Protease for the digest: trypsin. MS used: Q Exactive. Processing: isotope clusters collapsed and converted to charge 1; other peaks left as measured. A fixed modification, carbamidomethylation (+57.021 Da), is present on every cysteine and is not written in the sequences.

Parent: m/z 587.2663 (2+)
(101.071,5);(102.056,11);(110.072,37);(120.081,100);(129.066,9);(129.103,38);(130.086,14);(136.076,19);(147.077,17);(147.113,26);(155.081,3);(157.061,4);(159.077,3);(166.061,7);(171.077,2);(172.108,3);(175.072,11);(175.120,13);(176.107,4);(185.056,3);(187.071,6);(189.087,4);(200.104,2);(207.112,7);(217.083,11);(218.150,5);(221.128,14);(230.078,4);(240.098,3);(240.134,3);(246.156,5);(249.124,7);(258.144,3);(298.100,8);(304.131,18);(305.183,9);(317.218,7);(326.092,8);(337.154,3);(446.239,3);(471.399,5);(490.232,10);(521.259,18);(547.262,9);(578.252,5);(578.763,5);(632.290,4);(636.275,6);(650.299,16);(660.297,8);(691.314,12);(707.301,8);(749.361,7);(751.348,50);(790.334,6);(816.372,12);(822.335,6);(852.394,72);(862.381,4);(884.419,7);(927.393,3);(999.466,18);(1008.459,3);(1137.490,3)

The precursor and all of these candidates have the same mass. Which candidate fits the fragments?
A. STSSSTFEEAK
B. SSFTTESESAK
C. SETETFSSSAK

Option: B; peptide: SSFTTESESAK. The number of matched b and y ions is 3 for A, 9 for B and 4 for C.

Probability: 99%
Fragment matches: 120.08 -> imm. F, 852.39 -> y8, 751.35 -> y7, 129.10 -> y1-H2O, 147.11 -> y1, 999.47 -> y9, 521.26 -> y5, 304.13 -> b3-H2O, 147.08 -> a2, 650.30 -> y6, 221.13 -> int FT-CO, 130.09 -> y1-NH3, 102.06 -> imm. E, 175.07 -> b2, 217.08 -> int ES, 305.18 -> y3, 249.12 -> int FT, 218.15 -> y2, 157.06 -> b2-H2O, 189.09 -> int ES-CO, 632.29 -> y6-H2O, 159.08 -> int SA